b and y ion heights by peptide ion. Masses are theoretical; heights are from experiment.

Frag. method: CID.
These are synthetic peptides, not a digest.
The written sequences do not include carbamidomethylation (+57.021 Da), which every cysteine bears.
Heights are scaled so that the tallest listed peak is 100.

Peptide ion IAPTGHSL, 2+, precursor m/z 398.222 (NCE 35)
#1 132.102 | 1 y1
#2 185.128 | 15 b2
#3 219.134 | 1 y2
#4 282.181 | 1 b3
#5 289.158 | 1 b6++
#6 306.161 | 100 y6++
#7 332.674 | 1 b7++
#8 341.680 | 1 y7++
#9 356.193 | 1 y3
#10 383.229 | 1 b4
#11 413.214 | 1 y4
#12 440.250 | 1 b5
#13 514.262 | 1 y5
#14 577.309 | 1 b6
#15 611.315 | 37 y6
#16 664.341 | 1 b7
#17 682.352 | 1 y7

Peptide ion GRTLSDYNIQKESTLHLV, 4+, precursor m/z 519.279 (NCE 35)
#1 158.092 | 1 b3++
#2 214.130 | 1 b2
#3 231.170 | 1 y2
#4 241.160 | 1 y4++
#5 258.150 | 1 b5++
#6 291.684 | 1 y5++
#7 309.515 | 1 y8+++
#8 315.664 | 1 b6++
#9 335.200 | 1 y6++
#10 352.201 | 1 y9+++
#11 368.229 | 1 y3
#12 389.896 | 1 y10+++
#13 397.196 | 5 b7++
#14 426.226 | 1 b11+++
#15 427.910 | 3 y11+++
#16 428.262 | 3 b4
#17 454.217 | 5 b8++
#18 463.769 | 2 y8++
#19 469.241 | 4 b12+++
#20 481.313 | 3 y4
#21 482.265 | 3 y12+++
#22 498.251 | 2 b13+++
#23 510.759 | 100 b9++
#24 515.294 | 1 b5
#25 520.607 | 1 y13+++
#26 527.798 | 6 y9++
#27 531.934 | 1 b14+++
#28 549.618 | 2 y14+++
#29 569.628 | 1 b15+++
#30 574.788 | 1 b10++
#31 582.361 | 3 y5
#32 584.340 | 8 y10++
#33 587.312 | 1 y15+++
#34 615.315 | 2 b16+++
#35 630.321 | 3 b6
#36 638.836 | 1 b11++
#37 641.362 | 13 y11++
#38 653.009 | 2 b17+++
#39 669.393 | 7 y6
#40 703.357 | 3 b12++
#41 722.893 | 1 y12++
#42 746.873 | 1 b13++
#43 780.407 | 1 y13++
#44 793.384 | 1 b7
#45 797.397 | 1 b14++
#46 798.436 | 1 y7
#47 823.923 | 1 y14++
#48 880.465 | 1 y15++
#49 907.427 | 1 b8
#50 922.469 | 1 b16++
#51 926.531 | 1 y8
#52 1020.511 | 1 b9
#53 1054.589 | 1 y9
#54 1148.569 | 1 b10

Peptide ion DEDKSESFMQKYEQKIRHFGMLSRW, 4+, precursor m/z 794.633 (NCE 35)
#1 245.077 | 2 b2
#2 281.161 | 1 y4++
#3 288.119 | 1 b5++
#4 345.173 | 1 y8+++
#5 360.104 | 3 b3
#6 361.198 | 1 y2
#7 375.192 | 1 y6++
#8 396.156 | 1 b7++
#9 397.206 | 1 y9+++
#10 434.901 | 1 y10+++
#11 442.527 | 2 b11+++
#12 448.230 | 3 y3
#13 477.599 | 2 y11+++
#14 488.199 | 3 b4
#15 496.882 | 1 b12+++
#16 517.255 | 4 y8++
#17 520.286 | 2 y12+++
#18 535.211 | 2 b9++
#19 561.314 | 4 y4
#20 563.300 | 3 y13+++
#21 575.231 | 5 b5
#22 582.582 | 1 b14+++
#23 595.306 | 10 y9++
#24 599.240 | 2 b10++
#25 625.281 | 1 b15+++
#26 660.353 | 11 y15+++
#27 663.288 | 3 b11++
#28 692.355 | 15 y5
#29 703.039 | 8 y16+++
#30 704.273 | 6 b6
#31 715.009 | 11 b17+++
#32 715.896 | 20 y11++
#33 744.819 | 10 b12++
#34 746.719 | 22 y17+++
#35 749.376 | 23 y6
#36 760.695 | 5 b18+++
#37 779.925 | 19 y12++
#38 795.742 | 1 y18+++
#39 809.341 | 2 b13++
#40 809.718 | 7 b19+++
#41 824.752 | 15 y19+++
#42 828.725 | 13 b20+++
#43 844.446 | 45 y13++
#44 867.767 | 26 y20+++
#45 872.405 | 6 b21+++
#46 873.370 | 5 b14++
#47 910.100 | 4 b22+++
#48 925.978 | 100 y14++
#49 937.417 | 5 b15++
#50 938.374 | 12 b8
#51 939.476 | 30 y22+++
#52 977.818 | 25 y23+++
#53 990.025 | 37 y15++
#54 991.144 | 18 b24+++
#55 993.959 | 3 b16++
#56 1020.832 | 3 y24+++
#57 1033.504 | 11 y8
#58 1054.055 | 17 y16++
#59 1069.414 | 4 b9
#60 1072.010 | 3 b17++
#61 1119.575 | 8 y17++
#62 1140.539 | 2 b18++
#63 1189.605 | 2 y9
#64 1193.109 | 2 y18++
#65 1197.473 | 6 b10
#66 1236.625 | 5 y19++
#67 1242.584 | 1 b20++
#68 1301.146 | 1 y20++
#69 1302.689 | 1 y10
#70 1325.568 | 2 b11
#71 1344.662 | 1 y21++
#72 1364.646 | 1 b22++
#73 1488.631 | 1 b12
#74 1530.745 | 1 y24++
#75 1617.674 | 1 b13
#76 1745.732 | 1 b14